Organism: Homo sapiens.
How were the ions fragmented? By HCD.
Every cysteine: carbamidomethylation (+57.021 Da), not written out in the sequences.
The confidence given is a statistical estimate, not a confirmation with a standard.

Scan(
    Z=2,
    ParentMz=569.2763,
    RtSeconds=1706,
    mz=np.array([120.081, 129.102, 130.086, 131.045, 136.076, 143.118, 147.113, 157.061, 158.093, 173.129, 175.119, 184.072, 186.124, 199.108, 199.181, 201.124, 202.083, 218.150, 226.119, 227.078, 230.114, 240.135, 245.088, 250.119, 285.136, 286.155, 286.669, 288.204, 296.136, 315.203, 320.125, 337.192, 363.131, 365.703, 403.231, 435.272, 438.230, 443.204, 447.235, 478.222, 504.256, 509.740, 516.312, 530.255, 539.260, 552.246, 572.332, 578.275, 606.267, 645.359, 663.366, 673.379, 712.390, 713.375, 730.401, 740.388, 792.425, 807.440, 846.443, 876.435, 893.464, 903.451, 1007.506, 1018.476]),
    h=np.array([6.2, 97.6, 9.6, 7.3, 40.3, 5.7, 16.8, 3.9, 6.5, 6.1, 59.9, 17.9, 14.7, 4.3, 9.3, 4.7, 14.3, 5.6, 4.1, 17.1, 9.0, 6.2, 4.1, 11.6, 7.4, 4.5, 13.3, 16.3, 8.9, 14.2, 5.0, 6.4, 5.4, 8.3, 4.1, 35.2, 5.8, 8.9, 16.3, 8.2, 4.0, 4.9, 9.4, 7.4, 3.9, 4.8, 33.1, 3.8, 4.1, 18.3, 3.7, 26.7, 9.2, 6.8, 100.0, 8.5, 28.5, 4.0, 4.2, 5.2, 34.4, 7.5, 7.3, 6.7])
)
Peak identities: y1 175.119, y2 288.204, y3 435.272, y4 572.332, y4(2+) 286.669, y5 673.379, y5(2+) 337.192, y6 730.401, y6(2+) 365.703, y7 893.464, y7(2+) 447.235, y8 1007.506, y8(2+) 504.256, b1 131.045, b2 245.088, y1-NH3 158.093, y6-H2O 712.390, y6-NH3 713.375, y7-NH3 876.435, y7-H2O(2+) 438.230, b2-H2O 227.078, internal-HF 285.136, internal-GTH 296.136, internal-GTHF 443.204, imm(F) 120.081, imm(Y) 136.076
Call: [+43.0058]-SNYGTHFIR
Match probability: 0.99
Modified residues: carbamylation on the N-terminus
Molecular formula: C50H72N16O15
Calculated mass: 1136.5363 Da
Matched intensity: 55%
Backbone bonds with an ion: 8 of 8
Species: Homo sapiens
Order not shown by the fragments: none